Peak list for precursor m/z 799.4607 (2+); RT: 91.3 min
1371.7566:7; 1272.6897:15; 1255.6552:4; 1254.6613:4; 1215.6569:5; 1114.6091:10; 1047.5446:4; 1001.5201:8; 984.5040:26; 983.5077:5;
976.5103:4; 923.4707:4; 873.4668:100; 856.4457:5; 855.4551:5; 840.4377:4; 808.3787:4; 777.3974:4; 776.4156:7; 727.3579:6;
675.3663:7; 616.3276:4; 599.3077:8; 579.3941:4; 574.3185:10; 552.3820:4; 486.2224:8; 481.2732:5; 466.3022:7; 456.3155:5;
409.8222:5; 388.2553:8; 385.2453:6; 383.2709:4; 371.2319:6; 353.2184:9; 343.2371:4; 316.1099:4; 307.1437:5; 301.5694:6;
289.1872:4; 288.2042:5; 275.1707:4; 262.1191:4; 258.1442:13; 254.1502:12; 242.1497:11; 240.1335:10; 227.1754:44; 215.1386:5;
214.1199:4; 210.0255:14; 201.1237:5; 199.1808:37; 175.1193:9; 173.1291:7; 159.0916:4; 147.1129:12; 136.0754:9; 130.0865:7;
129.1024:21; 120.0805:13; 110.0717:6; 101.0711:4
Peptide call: LLVGTLQPTTGELQK
ID confidence: near certain
Other contenders: nothing close
Molecular formula: C71H124N18O23 | Calculated mass: 1596.9087 Da | Explained intensity: 67% | Order taken from the database: G11-E12
Fragment ions:
* 147.1129 = y1 +K
* 275.1707 = y2 +Q
* 388.2553 = y3 +L
* 574.3185 = y5 +GE
* 675.3663 = y6 +T
* 776.4156 = y7 +T
* 873.4668 = y8 +P
* 1001.5201 = y9 +Q
* 1114.6091 = y10 +L
* 1215.6569 = y11 +T
* 1272.6897 = y12 +G
* 1371.7566 = y13 +V
* 227.1754 = b2 +LL
* 129.1024 = y1-H2O
* 130.0865 = y1-NH3
* 258.1442 = y2-NH3
* 371.2319 = y3-NH3
* 855.4551 = y8-H2O
* 856.4457 = y8-NH3
* 983.5077 = y9-H2O
* 984.5040 = y9-NH3
* 1254.6613 = y12-H2O
* 1255.6552 = y12-NH3
* 466.3022 = b5-H2O
* 199.1808 = a2
* 215.1386 = TL internal
* 242.1497 = LQ internal
* 486.2224 = PTTGE internal
* 599.3077 = PTTGEL internal
* 101.0711 = imm Q

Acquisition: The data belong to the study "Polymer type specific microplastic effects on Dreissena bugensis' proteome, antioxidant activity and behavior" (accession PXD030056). Origin (species): Dreissena rostriformis bugensis. Experimental condition: material: digestive gland. The digesting enzyme was trypsin. Instrument for these spectra: Q Exactive HF-X.